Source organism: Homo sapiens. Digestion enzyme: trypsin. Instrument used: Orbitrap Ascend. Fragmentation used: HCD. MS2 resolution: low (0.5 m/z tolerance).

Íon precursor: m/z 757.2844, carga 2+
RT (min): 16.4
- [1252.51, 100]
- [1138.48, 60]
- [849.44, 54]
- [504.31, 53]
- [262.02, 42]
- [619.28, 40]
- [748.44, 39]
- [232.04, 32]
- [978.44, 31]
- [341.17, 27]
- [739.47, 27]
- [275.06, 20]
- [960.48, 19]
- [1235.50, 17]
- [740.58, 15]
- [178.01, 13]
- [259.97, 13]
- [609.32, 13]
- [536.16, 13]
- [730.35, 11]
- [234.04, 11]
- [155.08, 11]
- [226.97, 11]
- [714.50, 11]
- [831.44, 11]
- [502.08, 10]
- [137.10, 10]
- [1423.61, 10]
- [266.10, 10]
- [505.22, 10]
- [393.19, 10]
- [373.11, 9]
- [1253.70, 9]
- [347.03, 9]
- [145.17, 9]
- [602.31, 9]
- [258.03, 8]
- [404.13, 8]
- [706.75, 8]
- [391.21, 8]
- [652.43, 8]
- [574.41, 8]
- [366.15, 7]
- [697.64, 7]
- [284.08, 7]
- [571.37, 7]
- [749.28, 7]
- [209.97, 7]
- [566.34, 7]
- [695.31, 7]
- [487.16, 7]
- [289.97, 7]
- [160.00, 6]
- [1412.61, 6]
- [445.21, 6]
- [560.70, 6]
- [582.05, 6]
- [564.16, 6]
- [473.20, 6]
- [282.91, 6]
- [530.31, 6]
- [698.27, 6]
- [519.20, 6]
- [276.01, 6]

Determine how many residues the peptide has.
12 residues.

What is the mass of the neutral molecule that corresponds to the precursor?
That works out to 1512.554 Da: (m/z − 1.00728) × 2.

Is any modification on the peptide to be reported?
Yes. Modification list: carbamidomethylation on C2, carbamidomethylation on C4 and a heavy SILAC label on K12.

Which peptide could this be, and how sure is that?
{"TC(cam)NC(cam)ETEDYGEK(+8)": "confident, 99%"}

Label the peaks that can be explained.
137.10  y1-H2O
155.08  y1
234.04  a2
262.02  b2
266.10  y2-H2O
284.08  y2
341.17  y3
487.16  y4-NH3
504.31  y4
505.22  y4 M+1
519.20  b4-NH3
536.16  b4
560.70  y9-H2O²⁺
602.31  y5-NH3
619.28  y5
706.75  y11²⁺
730.35  y6-H2O
831.44  y7-H2O
849.44  y7
960.48  y8-H2O
978.44  y8
1138.48  y9
1235.50  y10-NH3
1252.51  y10
1253.70  y10 M+1
1412.61  y11

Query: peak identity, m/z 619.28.
The peak at m/z 619.28 belongs to y5, i.e. the last 5 residues (DYGEK), charge 1+.